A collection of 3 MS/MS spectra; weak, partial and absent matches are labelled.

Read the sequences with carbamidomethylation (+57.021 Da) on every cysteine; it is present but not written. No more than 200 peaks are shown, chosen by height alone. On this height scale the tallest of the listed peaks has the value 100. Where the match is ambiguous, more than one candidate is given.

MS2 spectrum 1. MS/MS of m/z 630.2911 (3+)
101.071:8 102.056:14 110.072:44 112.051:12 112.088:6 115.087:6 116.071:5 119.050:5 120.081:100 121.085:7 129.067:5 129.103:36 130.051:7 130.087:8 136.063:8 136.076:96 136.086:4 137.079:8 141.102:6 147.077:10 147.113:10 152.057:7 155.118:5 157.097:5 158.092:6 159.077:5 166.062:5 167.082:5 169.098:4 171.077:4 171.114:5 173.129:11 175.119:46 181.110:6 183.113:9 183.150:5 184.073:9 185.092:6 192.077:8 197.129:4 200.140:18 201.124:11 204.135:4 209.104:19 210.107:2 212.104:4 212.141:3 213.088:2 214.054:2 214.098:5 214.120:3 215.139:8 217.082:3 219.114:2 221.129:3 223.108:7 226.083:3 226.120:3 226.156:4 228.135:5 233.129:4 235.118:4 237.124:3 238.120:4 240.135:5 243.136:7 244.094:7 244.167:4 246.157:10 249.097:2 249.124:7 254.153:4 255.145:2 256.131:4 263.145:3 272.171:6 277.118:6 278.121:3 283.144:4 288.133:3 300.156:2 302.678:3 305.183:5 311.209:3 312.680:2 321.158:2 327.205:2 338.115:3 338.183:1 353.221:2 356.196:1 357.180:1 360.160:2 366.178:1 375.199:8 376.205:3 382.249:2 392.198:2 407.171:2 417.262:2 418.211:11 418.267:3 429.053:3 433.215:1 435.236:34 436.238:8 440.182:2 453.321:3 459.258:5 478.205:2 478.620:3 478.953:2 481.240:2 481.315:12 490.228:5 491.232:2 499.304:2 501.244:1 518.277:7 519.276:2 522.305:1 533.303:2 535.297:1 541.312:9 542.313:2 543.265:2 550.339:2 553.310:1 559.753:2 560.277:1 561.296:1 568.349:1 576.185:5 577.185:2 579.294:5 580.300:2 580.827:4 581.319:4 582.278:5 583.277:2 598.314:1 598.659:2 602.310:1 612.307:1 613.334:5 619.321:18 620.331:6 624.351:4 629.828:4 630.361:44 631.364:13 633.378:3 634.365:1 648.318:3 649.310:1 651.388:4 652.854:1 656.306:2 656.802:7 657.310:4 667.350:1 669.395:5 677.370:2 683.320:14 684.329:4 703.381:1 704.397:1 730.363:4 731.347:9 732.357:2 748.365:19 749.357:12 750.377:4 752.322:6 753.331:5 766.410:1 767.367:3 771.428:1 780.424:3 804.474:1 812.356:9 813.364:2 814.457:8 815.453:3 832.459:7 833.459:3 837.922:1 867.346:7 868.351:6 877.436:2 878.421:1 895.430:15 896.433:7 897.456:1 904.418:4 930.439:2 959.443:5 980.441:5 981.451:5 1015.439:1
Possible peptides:
#1 KIS[Phospho]AVSTYFETM[Oxidation]PYR (prob. 0.85)
#2 KISAVS[Phospho]TYFETM[Oxidation]PYR (prob. 0.05)
Localization is not certain.
Precursor mass error: +1.9 ppm
Backbone bonds with an ion: 9 of 14
Taxon: Neurospora crassa
Explained peaks (best match):
102.06: imm E
112.09: imm R-NH3
120.08: imm F
121.09: imm F iso1
136.08: imm Y
137.08: imm Y iso1
158.09: y1-NH3
175.12: y1
311.21: b3-H3PO4
321.16: y2-NH3
338.12: int(S[Phospho]AV)
338.18: y2
382.25: b4-H3PO4
418.21: y3-NH3
435.24: y3
436.24: y3 iso1
440.18: int(YFE)
481.32: b5-H3PO4
518.28: y4-CH4SO
519.28: y4-CH4SO iso1
568.35: b6-H3PO4
579.29: b5
580.30: b5 iso1
582.28: y4
583.28: y4 iso1
619.32: y5-CH4SO
648.32: b6-H2O
649.31: b6-NH3
669.40: b7-H3PO4
683.32: y5
684.33: y5 iso1
748.37: y6-CH4SO
749.36: b7-H2O
767.37: b7
812.36: y6
813.36: y6 iso1
832.46: b8-H3PO4
833.46: b8-H3PO4 iso1
895.43: y7-CH4SO
896.43: y7-CH4SO iso1
930.44: b8
959.44: y7

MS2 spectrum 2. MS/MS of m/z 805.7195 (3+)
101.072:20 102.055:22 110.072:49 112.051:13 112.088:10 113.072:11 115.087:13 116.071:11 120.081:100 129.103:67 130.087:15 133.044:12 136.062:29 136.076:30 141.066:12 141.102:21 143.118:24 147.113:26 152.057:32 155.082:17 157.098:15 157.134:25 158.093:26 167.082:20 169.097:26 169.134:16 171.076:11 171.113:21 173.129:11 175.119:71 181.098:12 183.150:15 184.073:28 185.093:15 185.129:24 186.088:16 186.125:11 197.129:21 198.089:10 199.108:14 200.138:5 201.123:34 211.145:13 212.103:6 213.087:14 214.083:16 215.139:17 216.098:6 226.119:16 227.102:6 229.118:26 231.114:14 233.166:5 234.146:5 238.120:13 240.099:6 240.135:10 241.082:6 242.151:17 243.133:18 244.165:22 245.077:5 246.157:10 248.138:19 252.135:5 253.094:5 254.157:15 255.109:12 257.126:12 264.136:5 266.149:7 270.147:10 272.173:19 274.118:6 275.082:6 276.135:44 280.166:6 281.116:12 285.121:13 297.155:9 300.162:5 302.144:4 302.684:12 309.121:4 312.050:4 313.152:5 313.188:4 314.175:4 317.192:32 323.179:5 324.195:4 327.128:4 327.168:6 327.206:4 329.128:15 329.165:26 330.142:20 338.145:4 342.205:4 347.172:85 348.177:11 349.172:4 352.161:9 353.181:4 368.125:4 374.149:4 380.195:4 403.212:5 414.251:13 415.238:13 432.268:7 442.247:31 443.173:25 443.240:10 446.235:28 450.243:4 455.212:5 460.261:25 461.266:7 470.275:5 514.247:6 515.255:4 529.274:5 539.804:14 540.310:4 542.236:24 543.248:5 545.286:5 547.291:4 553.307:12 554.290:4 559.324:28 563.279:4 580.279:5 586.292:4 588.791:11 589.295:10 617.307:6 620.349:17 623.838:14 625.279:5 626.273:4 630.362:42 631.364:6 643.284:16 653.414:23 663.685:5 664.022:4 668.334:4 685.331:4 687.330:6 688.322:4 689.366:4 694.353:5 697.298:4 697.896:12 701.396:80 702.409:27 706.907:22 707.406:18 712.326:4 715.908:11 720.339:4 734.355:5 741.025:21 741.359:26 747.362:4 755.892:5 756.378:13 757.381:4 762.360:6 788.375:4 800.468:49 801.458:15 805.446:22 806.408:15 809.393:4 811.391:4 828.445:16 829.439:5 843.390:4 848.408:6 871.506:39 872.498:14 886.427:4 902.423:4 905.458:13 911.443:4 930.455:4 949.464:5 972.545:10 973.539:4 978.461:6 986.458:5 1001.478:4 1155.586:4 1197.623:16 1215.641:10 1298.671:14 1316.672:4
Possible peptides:
#1 QFAIPACNVTS[Phospho]SSTAVAALEAAR (prob. 0.35)
#2 QFAIPACNVTSS[Phospho]STAVAALEAAR (prob. 0.25)
#3 QFAIPACNVTSSS[Phospho]TAVAALEAAR (prob. 0.20)
#4 QFAIPACNVT[Phospho]SSSTAVAALEAAR (prob. 0.10)
Localization is not certain.
Taxon: Neurospora crassa
Explained peaks (best match):
101.07: a1
102.06: imm E
112.09: imm R-NH3
120.08: imm F
133.04: imm C(cam)
158.09: y1-NH3
175.12: y1
242.15: int(AVA)
246.16: y2
248.14: a2
276.14: b2
280.17: y5^2+
300.16: y3-NH3
313.19: int(AVAA)
317.19: y3
329.13: int(PAC)
329.17: b3-H2O
330.14: b3-NH3
347.17: b3
348.18: b3 iso1
368.13: int(VTS[Phospho])
374.15: int(CNV)
442.25: b4-H2O
443.17: int(PACN)
446.24: y4
460.26: b4
461.27: b4 iso1
559.32: y5
630.36: y6
631.36: y6 iso1
643.28: int(PACNVT)
701.40: y7
788.38: b7
800.47: y8
871.51: y9
902.42: b8
972.55: y10
978.46: y19^2+
1001.48: b9
1215.64: y13-H3PO4
1316.67: y14-H3PO4

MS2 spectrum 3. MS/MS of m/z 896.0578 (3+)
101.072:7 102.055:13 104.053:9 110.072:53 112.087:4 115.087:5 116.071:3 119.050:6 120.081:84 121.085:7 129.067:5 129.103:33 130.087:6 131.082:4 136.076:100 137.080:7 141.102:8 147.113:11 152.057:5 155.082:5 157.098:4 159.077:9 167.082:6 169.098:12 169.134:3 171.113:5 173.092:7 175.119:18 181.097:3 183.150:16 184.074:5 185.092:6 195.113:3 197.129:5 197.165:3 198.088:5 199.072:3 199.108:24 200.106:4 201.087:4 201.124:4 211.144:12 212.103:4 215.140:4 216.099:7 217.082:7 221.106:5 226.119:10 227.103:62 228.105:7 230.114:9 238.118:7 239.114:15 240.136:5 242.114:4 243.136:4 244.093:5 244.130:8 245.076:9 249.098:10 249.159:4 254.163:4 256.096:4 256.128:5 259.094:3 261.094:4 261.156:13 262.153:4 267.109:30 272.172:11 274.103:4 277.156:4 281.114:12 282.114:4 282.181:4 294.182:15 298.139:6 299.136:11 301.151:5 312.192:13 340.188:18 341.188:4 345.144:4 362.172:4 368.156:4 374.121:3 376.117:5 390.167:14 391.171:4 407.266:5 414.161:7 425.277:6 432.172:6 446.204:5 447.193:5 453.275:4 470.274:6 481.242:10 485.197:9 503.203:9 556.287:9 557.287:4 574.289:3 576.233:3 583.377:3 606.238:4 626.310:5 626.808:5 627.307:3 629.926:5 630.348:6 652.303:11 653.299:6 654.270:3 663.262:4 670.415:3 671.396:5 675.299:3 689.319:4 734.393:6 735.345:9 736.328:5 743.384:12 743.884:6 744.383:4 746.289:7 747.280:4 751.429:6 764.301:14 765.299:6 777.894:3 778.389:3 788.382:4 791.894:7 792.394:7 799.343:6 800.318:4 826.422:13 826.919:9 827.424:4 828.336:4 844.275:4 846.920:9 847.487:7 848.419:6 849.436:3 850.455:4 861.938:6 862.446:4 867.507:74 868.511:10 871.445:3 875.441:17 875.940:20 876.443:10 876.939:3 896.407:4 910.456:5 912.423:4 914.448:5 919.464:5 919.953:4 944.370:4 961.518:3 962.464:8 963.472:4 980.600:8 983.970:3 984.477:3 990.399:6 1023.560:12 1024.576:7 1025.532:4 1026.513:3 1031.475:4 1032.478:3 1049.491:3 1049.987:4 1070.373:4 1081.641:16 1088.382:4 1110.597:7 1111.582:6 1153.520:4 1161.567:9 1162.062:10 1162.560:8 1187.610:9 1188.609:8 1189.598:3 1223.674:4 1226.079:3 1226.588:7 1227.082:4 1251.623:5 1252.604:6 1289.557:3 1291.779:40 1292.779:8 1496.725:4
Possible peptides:
#1 TNTFCGT[Phospho]PEYLAPELLM[Oxidation]GNGYNK (prob. 0.50)
#2 TNTFCGTPEY[Phospho]LAPELLM[Oxidation]GNGYNK (prob. 0.25)
#3 TNT[Phospho]FCGTPEYLAPELLM[Oxidation]GNGYNK (prob. 0.10)
Localization is not certain.
Taxon: Neurospora crassa
Explained peaks (best match):
102.06: imm E
104.05: imm M
120.08: imm F
121.09: imm F iso1
129.10: y1-H2O
130.09: y1-NH3
131.08: y2^2+
136.08: imm Y
137.08: imm Y iso1
147.11: y1
198.09: b2-H2O
199.07: b2-NH3
216.10: b2
244.13: y2-NH3
261.16: y2
282.18: int(LAP)
298.14: int(APE)
299.14: b3-H2O
340.19: int(PEL)
341.19: int(PEL) iso1
390.17: int(PEY)
391.17: int(PEY) iso1
446.20: b4-H2O
447.19: b4-NH3
453.28: int(PELL)
481.24: y4
574.29: int(PEYLA)
606.24: b5-H2O
626.31: y11^2+
626.81: y11^2+ iso1
627.31: y11^2+ iso2
652.30: y6
663.26: b6-H2O
735.35: y7-CH4SO
764.30: b7-H3PO4
765.30: b7-H3PO4 iso1
799.34: y7
844.28: b7-H2O
912.42: y8
961.52: y9-CH4SO
990.40: b9-H3PO4
1070.37: b9-H2O
1088.38: b9
1187.61: y11-CH4SO
1188.61: y11-CH4SO iso1
1251.62: y11

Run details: The sample under study is from Neurospora crassa. Digest: trypsin. Instrument = Q Exactive.